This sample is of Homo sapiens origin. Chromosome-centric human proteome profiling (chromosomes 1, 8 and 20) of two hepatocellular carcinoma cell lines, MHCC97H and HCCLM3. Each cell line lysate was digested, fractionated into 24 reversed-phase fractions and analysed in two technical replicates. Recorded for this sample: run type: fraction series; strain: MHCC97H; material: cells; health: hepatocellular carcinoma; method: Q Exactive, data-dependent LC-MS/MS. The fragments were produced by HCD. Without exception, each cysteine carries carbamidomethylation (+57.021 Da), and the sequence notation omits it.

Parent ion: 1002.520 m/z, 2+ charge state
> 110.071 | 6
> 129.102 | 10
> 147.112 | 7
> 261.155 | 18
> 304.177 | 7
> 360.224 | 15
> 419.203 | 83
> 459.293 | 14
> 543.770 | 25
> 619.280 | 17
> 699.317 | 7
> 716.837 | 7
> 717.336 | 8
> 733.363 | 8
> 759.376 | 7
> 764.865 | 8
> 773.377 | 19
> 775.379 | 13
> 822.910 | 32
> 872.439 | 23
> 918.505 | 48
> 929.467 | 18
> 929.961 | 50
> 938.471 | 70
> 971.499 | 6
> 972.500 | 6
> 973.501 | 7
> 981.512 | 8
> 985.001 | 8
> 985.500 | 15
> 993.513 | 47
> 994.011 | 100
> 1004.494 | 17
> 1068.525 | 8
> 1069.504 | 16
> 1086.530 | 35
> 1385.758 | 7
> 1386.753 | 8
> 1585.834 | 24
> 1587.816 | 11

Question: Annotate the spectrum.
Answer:
* 129.10 = y1-H2O
* 147.11 = y1
* 261.16 = y2
* 304.18 = b2
* 360.22 = y3
* 419.20 = b3
* 459.29 = y4
* 543.77 = b9++
* 619.28 = b5
* 716.84 = b12++
* 717.34 = b12++ 13C
* 764.87 = b13-NH3++
* 773.38 = b13++
* 775.38 = b6
* 822.91 = b14++
* 872.44 = b7
* 918.51 = y8
* 929.47 = b16++
* 971.50 = b8
* 972.50 = b8 13C
* 973.50 = b8 13C2
* 993.51 = prec-H2O++
* 994.01 = prec-NH3++
* 1068.53 = b9-H2O
* 1069.50 = b9-NH3
* 1086.53 = b9
* 1385.76 = y12
* 1386.75 = y12 13C
* 1585.83 = y14

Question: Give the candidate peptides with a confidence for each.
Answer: RFDAERPVDCSVIVVNK (prob. 99%)

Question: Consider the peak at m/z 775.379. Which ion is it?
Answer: m/z 775.379 is labelled b6, which refers to the first 6 residues (RFDAER), charge 1+.

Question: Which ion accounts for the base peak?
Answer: m/z 994.011 represents prec-NH3++, namely the whole peptide after loss of ammonia.

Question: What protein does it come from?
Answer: Nuclear receptor coactivator 5 (NCOA5, Q9HCD5), residues 191 to 207.

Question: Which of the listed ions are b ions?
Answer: b2, b3, b5, b6, b7, b8, b9, b12, b13, b14 and b16.